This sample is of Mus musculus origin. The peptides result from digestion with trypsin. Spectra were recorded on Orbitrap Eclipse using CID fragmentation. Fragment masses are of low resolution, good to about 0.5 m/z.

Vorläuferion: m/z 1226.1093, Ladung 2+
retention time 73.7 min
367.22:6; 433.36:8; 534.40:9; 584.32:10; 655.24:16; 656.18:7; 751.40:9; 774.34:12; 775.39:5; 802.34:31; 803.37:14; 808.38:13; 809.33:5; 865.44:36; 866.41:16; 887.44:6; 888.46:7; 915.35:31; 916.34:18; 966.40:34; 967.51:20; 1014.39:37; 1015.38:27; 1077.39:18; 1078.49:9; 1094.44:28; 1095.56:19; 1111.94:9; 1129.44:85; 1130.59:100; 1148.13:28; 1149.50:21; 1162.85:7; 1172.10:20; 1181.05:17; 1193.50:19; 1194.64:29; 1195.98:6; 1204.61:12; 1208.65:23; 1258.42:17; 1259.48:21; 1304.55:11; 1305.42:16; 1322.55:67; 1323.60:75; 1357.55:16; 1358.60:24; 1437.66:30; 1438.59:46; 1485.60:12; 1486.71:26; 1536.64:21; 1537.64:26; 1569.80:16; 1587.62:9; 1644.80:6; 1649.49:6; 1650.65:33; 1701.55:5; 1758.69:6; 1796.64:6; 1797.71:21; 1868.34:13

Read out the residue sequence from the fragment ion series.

A neutral mass of 2450.204 Da follows from the precursor at m/z 1226.1093 with charge 2+.

y ions: C-terminus first, starting mass water plus a proton (19.018):
y2 433.36: +414.34 = a gap that could be G + K(+229.16)
y3 534.40: +101.04 = T
y5 751.40: +217.00 = a gap that could be C(+57.02) + G
y6 808.38: +56.98 = G
y7 865.44: +57.06 = G
y8 966.40: +100.96 = T
y9 1094.44: +128.04 = Q
y10 1193.50: +99.06 = V
y11 1322.55: +129.05 = E
y12 1437.66: +115.11 = D
y13 1536.64: +98.98 = V
Last y ion to whole peptide (MH+): 914.57 = a stretch of undetermined residues

Reading from the N-terminal end, the b series starts at a proton (1.007):
b1 367.22: +366.21 = H with the terminal +229.16
b3 584.32: +217.10 = a gap that could be C(+57.02) + G
b4 655.24: +70.92 = A
b5 802.34: +147.10 = F
b6 915.35: +113.01 = L/I
b8 1129.44: +214.09 = a gap that could be D + V, or L/I + T
b9 1258.42: +128.98 = E
b10 1357.55: +99.13 = V
b11 1485.60: +128.05 = Q

Sequence with mass gaps: [TMT6plex]-H<gap 217.10>AFLVDEVQTGG<gap 217.00>T<gap 414.34>. Each L may be isoleucine.

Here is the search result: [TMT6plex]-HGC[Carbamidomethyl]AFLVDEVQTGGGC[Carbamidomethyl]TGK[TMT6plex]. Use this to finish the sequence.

217.10 Da is GC[Carbamidomethyl], whose residues add up to 217.052.
217.00 Da is GC[Carbamidomethyl], whose residues add up to 217.052.
414.34 Da is GK[TMT6plex], whose residues add up to 414.279.
Its calculated mass is 2450.209 Da, and the precursor gives 2450.204.

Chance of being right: 99%
Fragment ions:
| m/z | ion |
|---|---|
| 433.36 | y2 |
| 534.40 | y3 |
| 751.40 | y5 |
| 808.38 | y6 |
| 865.44 | y7 |
| 966.40 | y8 |
| 1094.44 | y9 |
| 1193.50 | y10 |
| 1322.55 | y11 |
| 1437.66 | y12 |
| 1536.64 | y13 |
| 367.22 | b1 |
| 584.32 | b3 |
| 655.24 | b4 |
| 802.34 | b5 |
| 915.35 | b6 |
| 1129.44 | b8 |
| 1258.42 | b9 |
| 1357.55 | b10 |
| 1485.60 | b11 |
| 1077.39 | y9-NH3 |
| 1304.55 | y11-H2O |
| 774.34 | a5 |
| 887.44 | a6 |
| 1014.39 | b7 or y17++ |
| 656.18 | b4 iso1 |
| 803.37 | b5 iso1 |
| 809.33 | y6 iso1 |
| 866.41 | y7 iso1 |
| 916.34 | b6 iso1 |
| 967.51 | y8 iso1 |
| 1078.49 | y9-NH3 iso1 |
| 1095.56 | y9 iso1 |